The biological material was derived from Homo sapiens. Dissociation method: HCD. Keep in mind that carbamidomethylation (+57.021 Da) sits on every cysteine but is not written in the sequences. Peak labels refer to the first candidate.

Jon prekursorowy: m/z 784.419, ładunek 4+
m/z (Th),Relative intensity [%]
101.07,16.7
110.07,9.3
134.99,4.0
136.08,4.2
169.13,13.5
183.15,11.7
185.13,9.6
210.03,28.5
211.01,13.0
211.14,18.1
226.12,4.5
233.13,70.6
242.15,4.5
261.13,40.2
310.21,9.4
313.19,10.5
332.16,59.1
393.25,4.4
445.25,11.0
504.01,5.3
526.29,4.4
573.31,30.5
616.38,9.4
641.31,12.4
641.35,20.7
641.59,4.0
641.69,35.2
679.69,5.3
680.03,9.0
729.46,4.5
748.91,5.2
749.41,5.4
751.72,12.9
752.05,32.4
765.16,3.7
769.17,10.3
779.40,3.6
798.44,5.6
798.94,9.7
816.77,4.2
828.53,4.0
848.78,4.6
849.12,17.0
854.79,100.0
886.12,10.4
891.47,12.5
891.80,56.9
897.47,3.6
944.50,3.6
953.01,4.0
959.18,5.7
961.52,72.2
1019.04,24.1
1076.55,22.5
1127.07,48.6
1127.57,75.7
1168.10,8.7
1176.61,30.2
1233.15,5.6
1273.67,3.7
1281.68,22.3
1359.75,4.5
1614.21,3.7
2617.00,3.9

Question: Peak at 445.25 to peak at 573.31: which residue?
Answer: Gap of 128.06 observed, consistent with residue mass 128.06 for glutamine (Q).

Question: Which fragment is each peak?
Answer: 616.38 y5 | 729.46 y6 | 828.53 y7 | 1359.75 y11 | 748.91 y12++ | 798.44 y13++ | 961.52 y16++ | 641.35 y16+++ | 1019.04 y17++ | 679.69 y17+++ | 1076.55 y18++ | 1127.07 y19++ | 751.72 y19+++ | 1176.61 y20++ | 1233.15 y21++ | 1281.68 y22++ | 854.79 y22+++ | 897.47 y23+++ | 261.13 b2 | 332.16 b3 | 445.25 b4 | 573.31 b5 | 953.01 y16-NH3++ | 1168.10 y20-NH3++ | 233.13 a2 | 183.15 internal PL-CO | 185.13 internal IA | 211.14 internal PL | 226.12 internal QP | 242.15 internal LQ | 310.21 internal PLV | 313.19 internal ALQ | 526.29 internal PLVTD | 641.31 internal PLVTDD | 101.07 imm Q | 110.07 imm H | 641.69 y16+++ M+1 | 680.03 y17+++ M+1 | 749.41 y12++ M+1 | 752.05 y19+++ M+1 | 798.94 y13++ M+1 | 1127.57 y19++ M+1

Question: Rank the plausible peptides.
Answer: M[+15.9949]IALQPLVTDDPTQVHHHQEVILVQTR (prob. 99%)

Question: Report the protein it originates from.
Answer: Transcriptional repressor protein YY1 (YY1, P25490), residues 83 to 109.

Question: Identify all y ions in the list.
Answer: y5, y6, y7, y11, y12, y13, y16, y17, y18, y19, y20, y21, y22 and y23.

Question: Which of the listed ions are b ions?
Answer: b2, b3, b4 and b5.